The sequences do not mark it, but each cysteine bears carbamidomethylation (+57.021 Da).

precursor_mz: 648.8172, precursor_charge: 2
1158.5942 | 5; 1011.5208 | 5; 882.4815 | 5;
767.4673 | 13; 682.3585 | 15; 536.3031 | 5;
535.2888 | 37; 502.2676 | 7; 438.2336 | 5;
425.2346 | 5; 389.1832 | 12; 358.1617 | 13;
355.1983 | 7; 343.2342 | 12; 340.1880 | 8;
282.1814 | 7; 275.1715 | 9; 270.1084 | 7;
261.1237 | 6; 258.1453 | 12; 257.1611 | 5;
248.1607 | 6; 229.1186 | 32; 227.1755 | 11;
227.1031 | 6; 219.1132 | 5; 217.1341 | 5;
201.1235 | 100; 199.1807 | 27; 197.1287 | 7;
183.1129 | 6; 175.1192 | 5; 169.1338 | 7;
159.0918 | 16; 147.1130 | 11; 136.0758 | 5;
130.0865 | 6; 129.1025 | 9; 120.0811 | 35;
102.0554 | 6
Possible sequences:
1. DLEAWFPYQK (prob. 99%)
Mods: none
Elemental formula: C63H85N13O17
Theoretical neutral mass: 1295.6186 Da
Precursor mass error: +0.9 ppm
Share of listed intensity explained: 66%
Bonds covered: 7 of 9
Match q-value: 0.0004
Species: Saccharomyces cerevisiae
Peptide ends: one end was not made by the enzyme
Order not fixed by the main ion series: D1-L2, A4-W5
Identified fragments: 102.0554: imm E; 120.0811: imm F; 129.1025: y1-H2O; 130.0865: y1-NH3; 136.0758: imm Y; 147.1130: y1; 159.0918: imm W; 201.1235: a2; 229.1186: b2; 257.1611: y2-H2O; 258.1453: y2-NH3; 261.1237: internal PY; 275.1715: y2; 358.1617: b3; 389.1832: internal PYQ; 438.2336: y3; 535.2888: y4; 682.3585: y5

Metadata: The material is from Saccharomyces cerevisiae. The study asks how glucose availability, via the Ras-cAMP-PKA pathway, regulates histone H3K4 trimethylation through phosphorylation of the demethylase Jhd2 by the PKA subunit Tpk2. Affinity purification-mass spectrometry of tagged Jhd2 and Tpk2 from yeast was used to find interacting proteins and to map Jhd2 phosphorylation sites (S321, S340). Sample details: material: affinity-purified protein complexes from cell lysate; medium: YPD rich medium; time: grown to OD600 1.0; extract: anti-FLAG or IgG bead affinity purification, on-bead trypsin digest. Enzymatic digestion was performed using trypsin. The instrument was Q Exactive HF, and the fragmentation method was HCD.